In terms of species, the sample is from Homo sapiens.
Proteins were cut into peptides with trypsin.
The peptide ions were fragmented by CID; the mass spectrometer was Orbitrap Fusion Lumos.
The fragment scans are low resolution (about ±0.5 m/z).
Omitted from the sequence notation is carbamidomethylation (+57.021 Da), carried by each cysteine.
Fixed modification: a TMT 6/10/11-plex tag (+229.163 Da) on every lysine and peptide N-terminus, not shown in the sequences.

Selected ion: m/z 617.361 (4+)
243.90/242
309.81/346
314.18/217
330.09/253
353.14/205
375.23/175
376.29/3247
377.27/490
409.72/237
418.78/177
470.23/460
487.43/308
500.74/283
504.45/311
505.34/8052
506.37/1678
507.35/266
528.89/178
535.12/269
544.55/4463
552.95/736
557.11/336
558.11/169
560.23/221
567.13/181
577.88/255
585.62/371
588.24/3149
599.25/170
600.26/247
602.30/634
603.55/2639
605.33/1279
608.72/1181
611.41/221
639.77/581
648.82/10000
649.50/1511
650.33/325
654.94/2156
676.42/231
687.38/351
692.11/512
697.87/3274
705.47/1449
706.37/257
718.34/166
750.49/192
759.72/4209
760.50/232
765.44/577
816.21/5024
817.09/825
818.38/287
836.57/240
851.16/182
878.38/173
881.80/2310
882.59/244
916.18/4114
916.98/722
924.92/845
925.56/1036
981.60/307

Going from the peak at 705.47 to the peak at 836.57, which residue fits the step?
The residue matching the gap of 131.10 is methionine (M), residue mass 131.04.

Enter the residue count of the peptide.
It contains 15 residues.

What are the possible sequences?
FKEQLTPSQIMSLEK, 99%

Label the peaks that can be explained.
y1 = 376.29, y2 = 505.34, y2 iso1 = 506.37, b6(2+) = 603.55, y14(3+) = 697.87, y4 = 705.47, y4 iso1 = 706.37, b9(2+) = 759.72, b10(2+) = 816.21, y5 = 836.57, b11(2+) = 881.80, b12-18(2+) = 916.18, b12(2+) = 924.92, b13(2+) = 981.60

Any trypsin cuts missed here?
Yes, 1; the enzyme did not cut after K2.

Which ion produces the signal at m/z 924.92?
m/z: 924.92 | Ion: b12(2+) | Description: the first 12 residues (FKEQLTPSQIMS), charge 2+

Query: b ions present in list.
b6, b9, b10, b11, b12 and b13.

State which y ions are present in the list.
y1, y2, y4, y5 and y14.